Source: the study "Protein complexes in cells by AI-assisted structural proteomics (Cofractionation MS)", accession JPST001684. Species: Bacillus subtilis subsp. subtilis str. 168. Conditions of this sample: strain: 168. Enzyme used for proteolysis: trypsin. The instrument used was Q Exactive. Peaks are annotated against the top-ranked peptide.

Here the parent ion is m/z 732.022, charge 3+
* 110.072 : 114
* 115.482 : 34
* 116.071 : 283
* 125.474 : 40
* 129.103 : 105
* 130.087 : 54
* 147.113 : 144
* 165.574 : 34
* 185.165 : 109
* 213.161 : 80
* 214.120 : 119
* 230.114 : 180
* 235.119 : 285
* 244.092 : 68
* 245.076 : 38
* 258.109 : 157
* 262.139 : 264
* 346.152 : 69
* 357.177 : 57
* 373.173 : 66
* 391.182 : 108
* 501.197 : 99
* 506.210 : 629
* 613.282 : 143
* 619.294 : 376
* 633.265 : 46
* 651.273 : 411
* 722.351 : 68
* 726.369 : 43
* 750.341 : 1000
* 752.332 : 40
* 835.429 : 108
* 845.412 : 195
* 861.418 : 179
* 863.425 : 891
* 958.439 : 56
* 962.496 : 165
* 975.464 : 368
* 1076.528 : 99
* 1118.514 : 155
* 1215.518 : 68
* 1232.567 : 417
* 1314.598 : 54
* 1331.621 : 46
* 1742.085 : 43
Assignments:
mz,ion
147.113,y1
262.139,y2
391.182,y3
506.210,y4
619.294,y5
861.418,y7
975.464,y8
1118.514,y9
1232.567,y10
1331.621,y11
235.119,b2
651.273,b6
750.341,b7
863.425,b8
962.496,b9
1076.528,b10
129.103,y1-H2O
130.087,y1-NH3
373.173,y3-H2O
958.439,y8-NH3
1314.598,y11-NH3
346.152,b3-H2O
633.265,b6-H2O
845.412,b8-H2O
722.351,a7
835.429,a8
185.165,VL-CO internal
213.161,VL internal
214.120,VN internal
230.114,NE[Methyl]-CO internal
244.092,NE internal
245.076,DE internal
258.109,NE[Methyl] internal
357.177,VNE[Methyl] internal
501.197,NE[Methyl]NE internal
613.282,PETGEV internal
110.072,imm(H)
Best match: HPETGEVLVNE[Methyl]NELIDEDK 90%
Modified residues: methylation on E11
Molecular formula: C93H148N24O37
Theoretical neutral mass: 2193.0437 Da
Share of listed intensity explained: 93%
Bonds covered: 13 of 18
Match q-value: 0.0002
Protein: DNA-directed RNA polymerase subunit beta' (rpoC, P37871)
Order not fixed by the main ion series: H1-P2, E3-E6, E13-L14